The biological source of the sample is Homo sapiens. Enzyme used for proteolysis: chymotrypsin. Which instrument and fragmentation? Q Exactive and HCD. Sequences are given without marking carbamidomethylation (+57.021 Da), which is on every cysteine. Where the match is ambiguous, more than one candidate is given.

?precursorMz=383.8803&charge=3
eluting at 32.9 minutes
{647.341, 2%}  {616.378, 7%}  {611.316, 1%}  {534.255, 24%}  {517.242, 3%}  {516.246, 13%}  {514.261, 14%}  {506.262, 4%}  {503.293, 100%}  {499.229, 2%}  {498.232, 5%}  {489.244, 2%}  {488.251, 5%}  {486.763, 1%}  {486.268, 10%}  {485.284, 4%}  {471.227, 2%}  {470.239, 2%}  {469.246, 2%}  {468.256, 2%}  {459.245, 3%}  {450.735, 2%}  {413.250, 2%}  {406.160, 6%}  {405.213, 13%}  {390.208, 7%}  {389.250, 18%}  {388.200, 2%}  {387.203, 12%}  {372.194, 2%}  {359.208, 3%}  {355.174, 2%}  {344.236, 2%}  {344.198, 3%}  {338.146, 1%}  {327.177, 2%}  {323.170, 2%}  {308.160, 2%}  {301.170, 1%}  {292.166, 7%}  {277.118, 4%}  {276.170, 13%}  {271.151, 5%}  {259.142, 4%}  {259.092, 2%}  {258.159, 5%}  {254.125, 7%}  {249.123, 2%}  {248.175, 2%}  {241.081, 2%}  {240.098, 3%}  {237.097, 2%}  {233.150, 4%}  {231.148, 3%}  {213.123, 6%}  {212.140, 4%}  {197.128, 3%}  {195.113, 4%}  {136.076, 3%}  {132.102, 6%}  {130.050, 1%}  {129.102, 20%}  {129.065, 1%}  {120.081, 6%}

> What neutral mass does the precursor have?
Take the m/z, subtract 1.00728, multiply what remains by 3, and you get 1148.619 Da.

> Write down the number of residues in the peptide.
9 residues in total.

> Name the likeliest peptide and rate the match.
KFEELNRTL
Reliability: 99%

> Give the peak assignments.
120.081 → immonium F
132.102 → y1+
233.150 → y2+
241.081 → EE-H2O internal
248.175 → a2+
249.123 → FE-CO internal
258.159 → b2-H2O+
259.092 → EE internal
259.142 → b2-NH3+
271.151 → NR internal
276.170 → b2+
277.118 → FE internal
387.203 → b3-H2O+
389.250 → y3+
405.213 → b3+
406.160 → FEE internal
450.735 → b7-NH3++
459.245 → b7++
485.284 → y4-H2O+
486.268 → y4-NH3+
503.293 → y4+
506.262 → a4+
516.246 → b4-H2O+
534.255 → b4+
616.378 → y5+
647.341 → b5+

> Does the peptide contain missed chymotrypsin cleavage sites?
The number of missed sites is 2: after F2 and L5.

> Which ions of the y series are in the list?
y1, y2, y3, y4 and y5.

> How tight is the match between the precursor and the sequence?
Error in ppm: +0.1 (calculated m/z 383.8803).

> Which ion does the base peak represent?
The peak at m/z 503.293 comes from y4+, that is, the last 4 residues (NRTL), charge 1+.